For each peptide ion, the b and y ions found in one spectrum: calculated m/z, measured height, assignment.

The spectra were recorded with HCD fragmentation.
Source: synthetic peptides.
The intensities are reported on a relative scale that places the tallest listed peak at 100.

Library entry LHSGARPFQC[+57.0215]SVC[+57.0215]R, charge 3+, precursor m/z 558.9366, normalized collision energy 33
712.830;100% y12 2+
251.150;42% b2
521.250;31% y4
669.314;18% y11 2+
175.119;5% y1
781.359;4% y13 2+
1053.460;4% y8
434.218;3% y3
681.281;2% y5
338.182;2% b3
527.234;2% y8 2+
335.150;1% y2
261.129;1% y4 2+
605.284;1% y9 2+
640.803;1% y10 2+
809.339;1% y6
956.408;1% y7
311.675;1% b6 2+
433.735;1% b8 2+

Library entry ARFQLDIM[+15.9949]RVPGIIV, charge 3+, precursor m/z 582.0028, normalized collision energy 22
757.419;100% b13 2+
813.961;54% b14 2+
700.877;11% b12 2+
231.170;10% y2
118.086;8% y1
623.840;6% b10 2+
498.329;2% y5
731.383;1% b6
574.306;1% b9 2+
422.737;1% b7 2+
366.195;1% b6 2+
900.534;1% y8

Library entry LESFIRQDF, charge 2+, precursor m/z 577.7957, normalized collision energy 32
912.457;100% y7
243.134;32% b2
1041.500;21% y8
678.357;18% y5
825.425;15% y6
565.273;15% y4
330.166;5% b3
166.086;5% y1
989.505;3% b8
746.420;2% b6
281.113;2% y2
874.478;1% b7
477.234;1% b4
413.216;1% y6 2+
409.172;1% y3

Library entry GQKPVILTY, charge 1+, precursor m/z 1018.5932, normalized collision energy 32
623.388;100% b6
510.303;64% b5
736.472;63% b7
705.418;59% y6
314.182;35% b3
186.087;30% b2
837.519;28% b8
283.129;25% y2
833.513;24% y7
411.235;22% b4
509.297;10% y4
396.213;10% y3

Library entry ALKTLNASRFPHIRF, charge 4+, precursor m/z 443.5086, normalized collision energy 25
529.635;100% y13 3+
530.296;47% y8 2+
622.836;27% y10 2+
567.330;23% y14 3+
729.902;22% y12 2+
565.815;21% y9 2+
185.128;20% b2
486.937;17% y12 3+
166.086;13% y1
435.271;12% y3
679.378;10% y11 2+
600.348;5% b11 2+
551.822;5% b10 2+
453.254;5% y11 3+
415.560;4% y10 3+
446.254;4% b12 3+
377.545;3% y9 3+
572.330;2% y4
414.271;2% b4
478.288;2% b9 2+
527.355;2% b5
486.780;2% y7 2+
322.187;2% y2
641.398;2% b6
321.203;2% b6 2+
669.383;2% y5
400.568;1% b11 3+
368.217;1% b10 3+
313.223;1% b3
668.878;1% b12 2+
483.949;1% b13 3+
335.195;1% y5 2+

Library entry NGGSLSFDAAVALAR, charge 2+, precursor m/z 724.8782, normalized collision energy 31
1020.547;100% y10
933.515;48% y9
786.447;39% y8
671.420;31% y7
1133.631;28% y11
172.072;17% b2
316.125;17% b4
430.277;16% y4
600.383;14% y6
229.093;12% b3
1220.663;11% y12
529.346;10% y5
175.119;7% y1
246.156;6% y2
359.240;5% y3
1277.685;4% y13
516.241;2% b6
429.209;2% b5

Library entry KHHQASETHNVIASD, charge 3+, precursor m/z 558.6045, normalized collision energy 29
635.308;100% b11 2+
727.368;78% b13 2+
221.077;72% y2
691.850;71% b12 2+
585.774;48% b10 2+
134.045;46% y1
770.884;23% b14 2+
292.114;15% y3
493.233;14% y9 2+
636.297;9% y12 2+
528.752;8% b9 2+
266.161;8% b2
403.220;4% b3

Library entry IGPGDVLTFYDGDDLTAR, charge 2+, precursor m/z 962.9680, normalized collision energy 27
877.915;100% y16 2+
1273.570;81% y11
1386.654;55% y12
1172.522;52% y10
1025.453;48% y9
906.426;42% y17 2+
747.363;29% y7
862.390;24% y8
539.282;20% b6
652.366;17% b7
440.214;17% b5
1485.722;16% y13
575.315;11% y5
460.288;9% y4
900.483;7% b9
753.414;7% b8
1178.573;5% b11
347.204;4% y3
246.156;4% y2
1600.749;4% y14
175.119;3% y1
1063.546;3% b10
690.342;3% y6
1465.648;3% b14
325.187;2% b4
1657.770;1% y15
1350.621;1% b13
171.113;1% b2

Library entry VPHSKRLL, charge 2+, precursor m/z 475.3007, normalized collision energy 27
377.240;100% y6 2+
425.767;78% y7 2+
753.473;22% y6
616.414;21% y5
197.128;5% b2
334.187;4% b3
529.382;4% y4
850.526;4% y7
409.753;2% b7 2+
401.287;1% y3
353.211;1% b6 2+
421.219;1% b4
132.102;1% y1